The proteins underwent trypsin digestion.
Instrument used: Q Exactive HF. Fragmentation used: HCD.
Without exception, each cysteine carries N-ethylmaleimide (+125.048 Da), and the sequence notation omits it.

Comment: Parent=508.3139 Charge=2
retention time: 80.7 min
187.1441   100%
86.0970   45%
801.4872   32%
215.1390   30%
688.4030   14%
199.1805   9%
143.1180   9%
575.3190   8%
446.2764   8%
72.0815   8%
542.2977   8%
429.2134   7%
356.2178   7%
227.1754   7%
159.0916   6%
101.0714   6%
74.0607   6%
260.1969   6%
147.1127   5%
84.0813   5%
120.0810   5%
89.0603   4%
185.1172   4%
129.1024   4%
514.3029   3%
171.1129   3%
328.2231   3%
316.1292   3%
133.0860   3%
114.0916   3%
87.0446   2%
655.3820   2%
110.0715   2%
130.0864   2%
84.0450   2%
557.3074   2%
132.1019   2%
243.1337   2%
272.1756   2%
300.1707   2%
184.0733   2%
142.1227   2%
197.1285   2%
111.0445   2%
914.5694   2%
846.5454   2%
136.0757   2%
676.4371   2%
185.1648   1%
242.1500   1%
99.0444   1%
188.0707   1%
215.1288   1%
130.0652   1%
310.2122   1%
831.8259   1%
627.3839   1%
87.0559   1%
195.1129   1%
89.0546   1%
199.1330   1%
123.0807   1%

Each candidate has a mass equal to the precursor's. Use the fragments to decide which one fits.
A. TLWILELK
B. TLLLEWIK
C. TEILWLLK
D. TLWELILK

TLLLEWIK (B).

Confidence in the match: confident, 99%
Fragment ions: a1 74.0607 | E-H2O immonium 84.0450 | K-NH3 immonium 84.0813 | L/I immonium 86.0970 | y1-H2O 129.1024 | y1-NH3 130.0864 | y1 147.1127 | W immonium 159.0916 | a2 187.1441 | b2-H2O 197.1285 | internal-LL-CO 199.1805 | b2 215.1390 | internal-LL 227.1754 | internal-LE 243.1337 | y2 260.1969 | internal-WI-CO 272.1756 | internal-WI 300.1707 | b3-H2O 310.2122 | internal-EW 316.1292 | b3 328.2231 | internal-LLE 356.2178 | internal-LEW 429.2134 | y3 446.2764 | internal-LLEW 542.2977 | y4-H2O 557.3074 | y4 575.3190 | y5 688.4030 | y6 801.4872 | y7 914.5694